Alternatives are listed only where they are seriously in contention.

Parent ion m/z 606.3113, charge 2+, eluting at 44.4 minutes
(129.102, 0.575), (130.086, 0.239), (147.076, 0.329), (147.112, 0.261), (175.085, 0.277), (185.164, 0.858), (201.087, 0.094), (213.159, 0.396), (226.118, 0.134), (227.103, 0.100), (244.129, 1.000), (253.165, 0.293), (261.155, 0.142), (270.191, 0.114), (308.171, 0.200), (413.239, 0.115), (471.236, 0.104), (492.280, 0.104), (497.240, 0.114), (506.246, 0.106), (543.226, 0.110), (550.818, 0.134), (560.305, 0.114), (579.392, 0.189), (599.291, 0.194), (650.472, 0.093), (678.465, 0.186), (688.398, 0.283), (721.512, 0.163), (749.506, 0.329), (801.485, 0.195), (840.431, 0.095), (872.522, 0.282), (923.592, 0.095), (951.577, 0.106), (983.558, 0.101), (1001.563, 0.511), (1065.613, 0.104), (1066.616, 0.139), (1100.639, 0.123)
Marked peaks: y_1 at 147.08 | y_2-H2O at 226.12 | y_2-NH3 at 227.10 | y_2 at 244.13 | b_3 at 308.17 | b_4 at 471.24 | b_5 at 599.29 | b_7 at 840.43
Rank 1: GLHYQIQQPQ
How sure: 99%
PTMs: none | Chemical formula: C54H82N16O16 | Calculated mass: 1210.6095 Da | Error: -1.2 ppm | Source protein: dTDP-4-dehydrorhamnose 3,5-epimerase (rfbC, Q1LJS1) | Order not shown by the fragments: G1-H3, I6-Q7

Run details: Material from Cupriavidus metallidurans CH34 was analysed. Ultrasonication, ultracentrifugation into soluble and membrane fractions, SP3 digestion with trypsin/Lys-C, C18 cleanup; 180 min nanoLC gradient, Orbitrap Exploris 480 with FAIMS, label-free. Sample conditions: medium: Tris-buffered mineral salt medium with sodium gluconate. Protease used: trypsin. Instrument: Orbitrap Exploris 480; fragmentation: HCD.